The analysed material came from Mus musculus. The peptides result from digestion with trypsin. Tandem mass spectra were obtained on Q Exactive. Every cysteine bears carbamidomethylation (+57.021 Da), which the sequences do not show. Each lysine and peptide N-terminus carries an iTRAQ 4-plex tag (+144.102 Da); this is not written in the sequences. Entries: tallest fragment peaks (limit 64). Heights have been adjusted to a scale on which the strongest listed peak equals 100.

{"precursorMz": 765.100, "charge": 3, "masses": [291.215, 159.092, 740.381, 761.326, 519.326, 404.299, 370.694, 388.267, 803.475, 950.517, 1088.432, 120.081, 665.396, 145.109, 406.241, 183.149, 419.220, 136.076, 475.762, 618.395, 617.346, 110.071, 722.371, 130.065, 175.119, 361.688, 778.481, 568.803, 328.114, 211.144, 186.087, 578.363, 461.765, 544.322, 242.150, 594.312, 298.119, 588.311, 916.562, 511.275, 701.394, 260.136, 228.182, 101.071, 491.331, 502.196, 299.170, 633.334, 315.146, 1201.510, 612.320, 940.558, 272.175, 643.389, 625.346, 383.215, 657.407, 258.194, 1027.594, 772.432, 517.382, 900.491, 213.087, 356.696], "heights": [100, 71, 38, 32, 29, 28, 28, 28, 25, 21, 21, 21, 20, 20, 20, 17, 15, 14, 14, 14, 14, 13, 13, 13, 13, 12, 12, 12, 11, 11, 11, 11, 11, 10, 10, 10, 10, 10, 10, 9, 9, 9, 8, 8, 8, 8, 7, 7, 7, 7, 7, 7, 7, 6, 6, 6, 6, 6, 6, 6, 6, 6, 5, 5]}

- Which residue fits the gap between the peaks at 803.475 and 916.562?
  Gap of 113.087 observed, consistent with residue mass 113.084 for leucine or isoleucine (L/I).

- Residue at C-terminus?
  Lysine, symbol K.

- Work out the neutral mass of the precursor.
  2292.278 Da; that is (m/z − 1.00728) times 3.

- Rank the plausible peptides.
  - THQTQPLWLQLGQVLDK [high]

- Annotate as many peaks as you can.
  y1+ (291.215), imm W (159.092), b5+ (740.381), y3+ (519.326), b5++ (370.694), y6+ (803.475), b7+ (950.517), intact tag (145.109), y2+ (406.241), internal-PL-CO (183.149), b6++ (419.220), b7++ (475.762), y4+ (618.395), imm H (110.071), b5-H2O+ (722.371), b5-H2O++ (361.688), b8++ (568.803), internal-PL (211.144), internal-GQ (186.087), internal-LQ (242.150), b4-H2O+ (594.312), y7+ (916.562), b3+ (511.275), imm Q (101.071), internal-QLG (299.170), b4+ (612.320), b9++ (625.346), b2+ (383.215), y8-NH3+ (1027.594)

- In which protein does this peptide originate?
  Ubiquitin-like protein 4B (Ubl4b, Q9CQ84), residues 82 to 98.

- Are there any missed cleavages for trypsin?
  Count: 0.

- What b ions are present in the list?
  b2, b3, b4, b5, b6, b7, b8 and b9.